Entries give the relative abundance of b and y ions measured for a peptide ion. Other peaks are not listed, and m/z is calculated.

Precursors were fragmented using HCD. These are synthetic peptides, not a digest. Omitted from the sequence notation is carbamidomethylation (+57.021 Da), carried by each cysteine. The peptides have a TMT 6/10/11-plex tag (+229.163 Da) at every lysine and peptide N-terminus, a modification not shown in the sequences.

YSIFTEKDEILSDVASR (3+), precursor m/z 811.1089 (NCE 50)
175.119 949 y1
262.151 160 y2
274.145 20 y5(2+)
333.188 160 y3
393.234 629 b1
432.257 959 y4
480.266 999 b2
547.283 70 y5
593.350 400 b3
634.315 60 y6
721.900 140 b8(2+)
740.418 250 b4
747.400 80 y7
786.422 90 b9(2+)
841.466 120 b5
860.484 110 y8
970.508 90 b6
989.526 170 y9
1104.553 30 y10